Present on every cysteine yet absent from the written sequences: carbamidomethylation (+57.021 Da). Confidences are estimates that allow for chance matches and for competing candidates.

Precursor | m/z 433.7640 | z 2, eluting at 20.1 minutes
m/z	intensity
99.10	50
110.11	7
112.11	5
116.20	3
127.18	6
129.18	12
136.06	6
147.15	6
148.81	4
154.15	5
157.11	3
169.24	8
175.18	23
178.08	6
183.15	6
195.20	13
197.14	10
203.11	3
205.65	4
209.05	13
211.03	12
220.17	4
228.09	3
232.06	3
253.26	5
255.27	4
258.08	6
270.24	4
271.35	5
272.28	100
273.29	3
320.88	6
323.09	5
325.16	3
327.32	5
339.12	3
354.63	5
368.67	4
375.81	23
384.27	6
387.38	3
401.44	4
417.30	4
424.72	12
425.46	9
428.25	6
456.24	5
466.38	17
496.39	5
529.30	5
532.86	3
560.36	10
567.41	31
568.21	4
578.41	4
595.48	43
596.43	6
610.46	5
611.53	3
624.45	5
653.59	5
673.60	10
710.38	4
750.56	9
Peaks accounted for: 169.24 = a2, 175.18 = y1, 197.14 = b2, 272.28 = y2, 424.72 = precursor-H2O++, 466.38 = b4, 567.41 = a5, 578.41 = b5-NH3, 595.48 = b5, 596.43 = b5 isotope, 750.56 = y6-NH3
Sequences that fit:
- VPLREPR | 98%
Chemical formula: C38H67N13O10
Calculated mass: 865.5134 Da
Mass error: +0.1 ppm
Matched intensity: 43%
Cleavages seen: 4 of 6
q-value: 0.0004
Taxon: Deinococcus radiodurans
Neutral mass: 865.513 Da

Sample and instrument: The digestion used trypsin. Fragmentation used: HCD. Expect fragment mass errors of up to 0.5 m/z.